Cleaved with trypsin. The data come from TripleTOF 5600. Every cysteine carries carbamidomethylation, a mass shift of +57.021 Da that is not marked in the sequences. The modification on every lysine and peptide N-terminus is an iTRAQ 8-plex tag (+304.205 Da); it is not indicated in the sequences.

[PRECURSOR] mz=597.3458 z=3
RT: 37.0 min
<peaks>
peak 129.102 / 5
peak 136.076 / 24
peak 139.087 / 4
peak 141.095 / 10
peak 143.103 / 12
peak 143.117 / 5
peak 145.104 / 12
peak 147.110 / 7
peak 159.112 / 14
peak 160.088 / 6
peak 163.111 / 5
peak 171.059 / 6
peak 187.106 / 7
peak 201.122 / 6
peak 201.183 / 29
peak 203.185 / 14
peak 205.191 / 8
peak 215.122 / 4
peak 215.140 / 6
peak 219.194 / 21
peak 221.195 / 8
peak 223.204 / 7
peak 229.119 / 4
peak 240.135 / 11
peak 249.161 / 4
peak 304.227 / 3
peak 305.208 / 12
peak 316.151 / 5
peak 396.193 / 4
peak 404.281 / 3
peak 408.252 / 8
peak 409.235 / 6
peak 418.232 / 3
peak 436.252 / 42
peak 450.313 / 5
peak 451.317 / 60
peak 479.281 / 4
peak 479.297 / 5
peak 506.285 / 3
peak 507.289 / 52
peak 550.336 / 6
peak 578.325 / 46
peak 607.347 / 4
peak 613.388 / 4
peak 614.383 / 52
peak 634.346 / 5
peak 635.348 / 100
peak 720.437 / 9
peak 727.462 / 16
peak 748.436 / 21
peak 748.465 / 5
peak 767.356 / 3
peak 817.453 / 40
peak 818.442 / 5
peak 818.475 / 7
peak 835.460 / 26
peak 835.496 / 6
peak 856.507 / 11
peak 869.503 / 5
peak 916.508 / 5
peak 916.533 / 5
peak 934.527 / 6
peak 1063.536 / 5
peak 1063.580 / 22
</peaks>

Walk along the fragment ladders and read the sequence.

The neutral mass is 1789.016 Da for the 3+ precursor at m/z 597.3458.

In the y series, reading runs from the C-terminus and begins at water plus a proton (19.018):
y1 451.317: +432.299 = K(+304.21)
y2 614.383: +163.066 = Y
y3 727.462: +113.079 = L/I
y4 856.507: +129.045 = E
Difference between MH+ and the last y ion: 933.52 = a stretch that the mass alone does not identify

b series, N-terminal end first, starting from the mass of a proton (1.007):
b1 436.252: +435.245 = M with the terminal +304.21
b2 507.289: +71.037 = A
b3 578.325: +71.036 = A
b4 635.348: +57.023 = G
b5 748.436: +113.088 = L/I
b6 835.460: +87.024 = S
b7 934.527: +99.067 = V
b8 1063.580: +129.053 = E
Last b -> MH+ - H2O (whole peptide): 708.43 = a stretch that the mass alone does not identify

Peptide matched to the spectrum: MAAGISVELYK, computed mass 1789.027 Da. These steps cannot tell L from I.

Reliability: 0.99
What each peak is:
- 136.076: imm. Y
- 159.112: internal SV-CO
- 187.106: internal SV
- 201.122: internal IS
- 229.119: internal VE
- 316.151: internal SVE
- 408.252: a1+
- 436.252: b1+
- 451.317: y1+
- 479.297: a2+
- 507.289: b2+
- 550.336: a3+
- 578.325: b3+
- 614.383: y2+
- 635.348: b4+
- 720.437: a5+
- 727.462: y3+
- 748.436: b5+
- 817.453: b6-H2O+
- 835.460: b6+
- 856.507: y4+
- 916.533: b7-H2O+
- 934.527: b7+
- 1063.580: b8+